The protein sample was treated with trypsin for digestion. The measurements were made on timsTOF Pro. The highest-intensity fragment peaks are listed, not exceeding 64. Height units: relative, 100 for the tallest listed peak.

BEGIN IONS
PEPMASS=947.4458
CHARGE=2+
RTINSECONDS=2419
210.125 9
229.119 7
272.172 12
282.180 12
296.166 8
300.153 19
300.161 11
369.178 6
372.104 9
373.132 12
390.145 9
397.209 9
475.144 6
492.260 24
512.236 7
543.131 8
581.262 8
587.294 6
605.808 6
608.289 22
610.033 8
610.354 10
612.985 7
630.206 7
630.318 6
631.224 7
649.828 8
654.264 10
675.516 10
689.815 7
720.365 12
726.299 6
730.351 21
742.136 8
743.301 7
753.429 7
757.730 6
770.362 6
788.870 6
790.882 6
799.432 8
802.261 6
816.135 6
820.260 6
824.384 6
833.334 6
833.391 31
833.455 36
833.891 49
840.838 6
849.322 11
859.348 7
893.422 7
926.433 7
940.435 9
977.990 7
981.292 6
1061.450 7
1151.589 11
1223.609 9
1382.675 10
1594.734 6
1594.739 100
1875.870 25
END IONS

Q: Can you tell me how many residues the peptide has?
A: 17 residues in total.

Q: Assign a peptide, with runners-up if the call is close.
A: {"IDAPDC[Carbamidomethyl]ANGFILDGYPR": "confident"}

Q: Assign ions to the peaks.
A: {"y2": 272.17, "y4": 492.26, "y6": 720.37, "y7": 833.46, "y10": 1151.59, "y14": 1594.73, "y15++": 833.39, "b2": 229.12, "b3": 300.15, "b4": 397.21, "b5": 512.24, "b7": 743.30, "b10": 1061.45, "y14-H2O++": 788.87, "y15-H2O++": 824.38, "b6-H2O": 654.26, "y15++ isotope": 833.89}

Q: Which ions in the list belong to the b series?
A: b2, b3, b4, b5, b7 and b10.

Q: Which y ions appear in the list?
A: y2, y4, y6, y7, y10, y14 and y15.

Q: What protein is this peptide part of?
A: Adenylate kinase (adk, Q57CS9), residues 72 to 88.

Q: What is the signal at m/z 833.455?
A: The annotation at m/z 833.455 is y7, which stands for the last 7 residues (ILDGYPR), charge 1+.